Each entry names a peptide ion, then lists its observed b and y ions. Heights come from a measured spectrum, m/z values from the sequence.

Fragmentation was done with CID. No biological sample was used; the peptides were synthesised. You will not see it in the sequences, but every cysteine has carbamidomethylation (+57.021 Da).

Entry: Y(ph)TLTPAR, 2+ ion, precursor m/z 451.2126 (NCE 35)
175.119	30	y1
246.156	10	y2
343.209	999	y3
345.085	180	b2
444.257	430	y4
458.169	30	b3
557.341	320	y5
559.216	599	b4
658.388	30	y6
727.306	20	b6

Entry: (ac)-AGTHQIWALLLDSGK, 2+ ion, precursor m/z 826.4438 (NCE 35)
272.124	10	b3
291.166	240	y3
373.226	20	y7++
406.193	190	y4
409.183	200	b4
454.225	30	b8++
501.785	30	y9++
510.767	40	b9++
519.277	300	y5
537.242	749	b5
558.327	10	y10++
567.309	40	b10++
622.356	120	y11++
623.851	20	b11++
632.361	350	y6
650.326	669	b6
690.885	529	y12++
724.880	20	b13++
741.409	70	y13++
745.445	280	y7
753.391	20	b14++
769.920	110	y14++
816.483	260	y8
836.405	130	b7
907.442	380	b8
1002.562	999	y9
1020.526	420	b9
1115.646	609	y10
1133.610	270	b10
1243.704	400	y11
1246.694	80	b11
1361.721	120	b12
1380.763	70	y12
1448.753	20	b13
1505.775	20	b14

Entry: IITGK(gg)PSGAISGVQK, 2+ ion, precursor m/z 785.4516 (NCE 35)
275.171	10	y2
328.223	20	b3
385.245	10	b4
431.261	30	y4
518.293	80	y5
570.325	10	b11++
593.333	60	y11++
621.844	70	y12++
627.382	400	b5
631.377	40	y6
672.367	300	y13++
702.414	20	y7
712.399	10	b14++
724.435	10	b6
728.910	130	y14++
759.436	50	y8
811.467	10	b7
846.468	20	y9
868.489	10	b8
939.526	20	b9
943.521	999	y10
1052.610	50	b10
1139.642	10	b11
1185.659	20	y11
1242.680	30	y12
1295.732	30	b13
1343.728	40	y13
1423.790	10	b14

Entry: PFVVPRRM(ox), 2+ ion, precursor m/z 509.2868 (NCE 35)
166.053	192	y1
245.128	615	b2
288.158	38	y4++
322.154	38	y2
337.692	77	y5++
344.197	615	b3
387.226	115	y6++
426.764	999	b7++
443.265	346	b4
460.760	154	y7++
540.318	77	b5
575.308	192	y4
674.377	77	y5
696.419	77	b6
773.445	77	y6
852.520	192	b7

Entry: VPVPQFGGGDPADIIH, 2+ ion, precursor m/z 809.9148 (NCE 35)
269.161	60	y2
296.197	40	b3
382.245	70	y3
497.272	20	y4
521.308	30	b5
613.794	10	y12++
662.320	999	y13++
665.362	869	y6
668.377	80	b6
711.854	180	y14++
725.398	40	b7
760.381	90	y15++
780.389	30	y7
782.420	40	b8
837.410	30	y8
839.441	20	b9
894.432	60	y9
951.453	160	y10
954.468	819	b10
1098.521	190	y11
1122.558	30	b12
1226.580	10	y12
1237.585	250	b13
1323.633	350	y13
1350.669	140	b14
1422.701	40	y14
1463.753	340	b15